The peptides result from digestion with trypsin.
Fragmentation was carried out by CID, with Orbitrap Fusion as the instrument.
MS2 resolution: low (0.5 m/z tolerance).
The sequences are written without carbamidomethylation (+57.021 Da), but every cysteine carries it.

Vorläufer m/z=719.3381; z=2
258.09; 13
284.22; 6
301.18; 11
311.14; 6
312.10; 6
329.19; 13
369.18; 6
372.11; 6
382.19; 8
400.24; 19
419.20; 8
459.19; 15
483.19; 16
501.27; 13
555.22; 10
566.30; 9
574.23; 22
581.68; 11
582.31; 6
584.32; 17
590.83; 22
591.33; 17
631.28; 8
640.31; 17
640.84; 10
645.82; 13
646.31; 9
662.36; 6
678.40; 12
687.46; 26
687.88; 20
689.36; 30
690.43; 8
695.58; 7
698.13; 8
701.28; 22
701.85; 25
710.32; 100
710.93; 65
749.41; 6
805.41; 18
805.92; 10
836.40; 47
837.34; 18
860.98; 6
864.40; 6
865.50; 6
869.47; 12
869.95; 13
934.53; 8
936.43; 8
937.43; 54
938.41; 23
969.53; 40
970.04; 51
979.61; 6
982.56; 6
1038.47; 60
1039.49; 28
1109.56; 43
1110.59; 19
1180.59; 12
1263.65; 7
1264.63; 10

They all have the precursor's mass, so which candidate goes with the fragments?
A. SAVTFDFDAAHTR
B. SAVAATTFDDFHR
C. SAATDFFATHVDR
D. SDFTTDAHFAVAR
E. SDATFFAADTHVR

Answer B: SAVAATTFDDFHR. b and y ions with a match: 7 for A, 20 for B, 3 for C, 1 for D and 4 for E.

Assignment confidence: 99%
Labelled peaks: b3 = 258.09; a4 = 301.18; b4-H2O = 311.14; b4 = 329.19; a5 = 372.11; b5-H2O = 382.19; b5 = 400.24; y3 = 459.19; b6-H2O = 483.19; b6 = 501.27; y9++ = 555.22; y4 = 574.23; b7-H2O = 584.32; y10++ = 590.83; y11++ = 640.31; y5 = 689.36; y5 M+1 = 690.43; precursor-H2O++ = 710.32; b8 = 749.41; y6 = 836.40; y6 M+1 = 837.34; b9 = 864.40; y7 = 937.43; y7 M+1 = 938.41; b10 = 979.61; y8 = 1038.47; y8 M+1 = 1039.49; y9 = 1109.56; y9 M+1 = 1110.59; y10 = 1180.59; b12 = 1263.65